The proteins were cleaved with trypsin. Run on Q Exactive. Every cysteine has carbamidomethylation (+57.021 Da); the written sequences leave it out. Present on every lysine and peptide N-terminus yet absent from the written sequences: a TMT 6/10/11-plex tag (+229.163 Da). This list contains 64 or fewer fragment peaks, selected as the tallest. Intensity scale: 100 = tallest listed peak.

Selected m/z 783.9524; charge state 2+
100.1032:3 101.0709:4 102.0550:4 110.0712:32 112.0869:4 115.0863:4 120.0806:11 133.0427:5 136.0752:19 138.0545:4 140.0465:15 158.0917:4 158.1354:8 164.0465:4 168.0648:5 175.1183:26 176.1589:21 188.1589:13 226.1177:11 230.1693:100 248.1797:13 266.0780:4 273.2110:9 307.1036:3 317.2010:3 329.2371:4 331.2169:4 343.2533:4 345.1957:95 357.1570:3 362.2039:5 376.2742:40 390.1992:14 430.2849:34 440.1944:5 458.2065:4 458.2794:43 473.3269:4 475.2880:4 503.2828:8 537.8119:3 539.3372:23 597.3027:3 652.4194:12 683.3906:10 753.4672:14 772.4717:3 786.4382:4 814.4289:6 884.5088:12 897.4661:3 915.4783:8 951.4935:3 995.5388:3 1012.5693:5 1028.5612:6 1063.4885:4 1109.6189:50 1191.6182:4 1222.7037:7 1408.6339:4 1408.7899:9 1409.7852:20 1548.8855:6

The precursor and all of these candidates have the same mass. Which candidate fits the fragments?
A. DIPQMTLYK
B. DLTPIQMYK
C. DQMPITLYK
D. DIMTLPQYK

Answer A: DIPQMTLYK. Number of matched b and y ions: 15 for A, 8 for B, 10 for C and 8 for D.

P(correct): 0.99
Fragment matches:
imm(Q)	101.07
imm(Y)	136.08
internal-PQ	226.12
tag ion	230.17
a1	317.20
b1	345.20
internal-PQM	357.16
y1	376.27
a2	430.28
internal-PQMT	458.21
b2	458.28
y2	539.34
y3	652.42
b4	683.39
y4	753.47
a5	786.44
b5	814.43
y5	884.51
b6-H2O	897.47
b6	915.48
y6-NH3	995.54
y6	1012.57
b7	1028.56
y7	1109.62
b8	1191.62
y8	1222.70